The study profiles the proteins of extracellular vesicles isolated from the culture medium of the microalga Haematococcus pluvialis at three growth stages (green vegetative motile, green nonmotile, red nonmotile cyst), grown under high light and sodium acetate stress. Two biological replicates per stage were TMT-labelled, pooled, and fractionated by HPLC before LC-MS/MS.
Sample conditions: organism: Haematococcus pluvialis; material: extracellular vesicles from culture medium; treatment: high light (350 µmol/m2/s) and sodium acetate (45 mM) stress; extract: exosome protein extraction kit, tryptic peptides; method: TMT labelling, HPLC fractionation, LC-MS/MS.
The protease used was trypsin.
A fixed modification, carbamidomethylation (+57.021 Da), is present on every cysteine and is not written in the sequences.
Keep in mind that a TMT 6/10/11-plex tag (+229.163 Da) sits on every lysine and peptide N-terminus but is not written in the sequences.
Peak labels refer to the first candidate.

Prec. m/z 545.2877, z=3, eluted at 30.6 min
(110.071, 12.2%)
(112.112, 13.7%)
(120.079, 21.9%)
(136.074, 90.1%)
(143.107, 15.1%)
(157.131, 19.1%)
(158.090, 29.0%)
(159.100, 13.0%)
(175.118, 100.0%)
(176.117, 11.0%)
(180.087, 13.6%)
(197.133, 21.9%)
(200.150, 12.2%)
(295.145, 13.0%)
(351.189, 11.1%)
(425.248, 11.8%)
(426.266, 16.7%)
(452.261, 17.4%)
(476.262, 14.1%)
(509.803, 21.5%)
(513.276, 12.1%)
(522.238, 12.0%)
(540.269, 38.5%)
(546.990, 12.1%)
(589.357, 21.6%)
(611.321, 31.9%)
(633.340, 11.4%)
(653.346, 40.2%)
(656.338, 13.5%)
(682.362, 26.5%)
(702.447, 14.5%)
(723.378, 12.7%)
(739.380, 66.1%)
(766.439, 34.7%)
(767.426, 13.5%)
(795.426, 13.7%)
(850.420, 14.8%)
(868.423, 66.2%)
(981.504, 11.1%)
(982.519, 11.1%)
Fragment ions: imm H at 110.071, imm Y at 136.074, y1-NH3 at 158.090, y1 at 175.118, y2-NH3 at 295.145, b2 at 540.269, y5 at 611.321, b3 at 653.346, y6 at 682.362, y7 at 739.380, b4 at 766.439, y8-H2O at 850.420, y8 at 868.423, y9 at 981.504
Possible identities:
  M[Oxidation]YLLEGAGELHR (99%)
Bonds covered: 7 of 11
Protein match: TF-B3 domain-containing protein (HaLaN_28952, A0A6A0ABN0)
Residues: 92-103
Measured neutral mass: 1632.841 Da